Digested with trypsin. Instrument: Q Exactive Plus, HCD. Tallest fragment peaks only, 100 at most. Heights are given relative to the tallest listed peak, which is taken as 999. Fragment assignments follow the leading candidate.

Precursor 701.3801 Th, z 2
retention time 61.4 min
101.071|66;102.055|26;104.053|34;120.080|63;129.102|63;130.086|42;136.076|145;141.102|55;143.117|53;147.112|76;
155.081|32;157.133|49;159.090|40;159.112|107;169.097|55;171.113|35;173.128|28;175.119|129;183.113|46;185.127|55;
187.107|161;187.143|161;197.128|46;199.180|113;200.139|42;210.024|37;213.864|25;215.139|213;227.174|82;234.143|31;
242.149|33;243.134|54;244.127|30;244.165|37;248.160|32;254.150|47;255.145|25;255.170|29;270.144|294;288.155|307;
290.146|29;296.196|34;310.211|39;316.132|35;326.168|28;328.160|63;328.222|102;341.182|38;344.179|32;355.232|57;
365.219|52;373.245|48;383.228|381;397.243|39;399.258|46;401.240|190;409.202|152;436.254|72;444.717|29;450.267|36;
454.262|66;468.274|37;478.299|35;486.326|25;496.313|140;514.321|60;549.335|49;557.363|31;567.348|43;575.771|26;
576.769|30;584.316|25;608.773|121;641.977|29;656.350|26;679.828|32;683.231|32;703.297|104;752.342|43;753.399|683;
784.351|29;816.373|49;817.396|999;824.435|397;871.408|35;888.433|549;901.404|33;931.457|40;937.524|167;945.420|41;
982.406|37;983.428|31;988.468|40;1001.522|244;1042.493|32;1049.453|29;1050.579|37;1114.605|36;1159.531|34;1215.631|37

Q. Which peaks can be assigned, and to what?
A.
ion	m/z
immonium M	104.053
int. LA-28	157.133
a2	159.112
b2-18	169.097
y1	175.119
int. LA	185.127
b2	187.107
int. TL-28	187.143
int. TL-18	197.128
int. LL-28	199.180
int. TL	215.139
int. LL	227.174
b3-18	270.144
b3	288.155
int. TLL-18	310.211
int. NNV	328.160
int. TLL	328.222
a4	373.245
b4-18	383.228
int. TLLA	399.258
b4	401.240
y7^2	409.202
y8^2	444.717
a5	486.326
b5-18	496.313
b5	514.321
b6-18	567.348
y6-64	656.350
y7-64	753.399
y7	817.396
y8-64	824.435
y8-17	871.408
y8	888.433
y9-64	937.524
y9	1001.522
y10	1114.605

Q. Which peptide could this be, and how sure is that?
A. SVTLLAPANNVM(ox)R (confidence 0.99)

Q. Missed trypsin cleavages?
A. Zero missed sites.

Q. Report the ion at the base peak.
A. m/z 817.396 is identified as y7, representing the last 7 residues (PANNVMR), charge 1+.